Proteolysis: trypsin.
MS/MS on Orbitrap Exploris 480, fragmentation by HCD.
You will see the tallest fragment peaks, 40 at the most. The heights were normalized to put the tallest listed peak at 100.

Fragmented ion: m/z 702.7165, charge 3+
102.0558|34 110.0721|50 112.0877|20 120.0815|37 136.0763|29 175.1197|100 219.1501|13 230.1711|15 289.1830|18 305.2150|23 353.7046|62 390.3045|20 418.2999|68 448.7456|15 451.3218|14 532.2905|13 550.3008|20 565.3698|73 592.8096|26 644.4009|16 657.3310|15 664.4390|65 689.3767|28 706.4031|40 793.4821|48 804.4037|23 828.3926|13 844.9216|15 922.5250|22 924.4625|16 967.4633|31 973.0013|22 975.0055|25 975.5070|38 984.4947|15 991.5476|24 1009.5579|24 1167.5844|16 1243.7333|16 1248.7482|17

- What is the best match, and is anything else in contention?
  [TMTpro]-LFVEESIYDEFVRR - almost certain, 99%

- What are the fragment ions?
  immonium E 102.0558
immonium R-NH3 112.0877
immonium F 120.0815
immonium Y 136.0763
y1 175.1197
y4 2+ 289.1830
whole tag 305.2150
y5 2+ 353.7046
a1 390.3045
b1 418.2999
EFVR internal 532.2905
b2 565.3698
y9 2+ 592.8096
y10 2+ 657.3310
b3 664.4390
y5-NH3 689.3767
y5 706.4031
b4 793.4821
y6-NH3 804.4037
y13 2+ 844.9216
b5 922.5250
y7-NH3 967.4633
y7 984.4947
b6-H2O 991.5476
b6 1009.5579
y9-NH3 1167.5844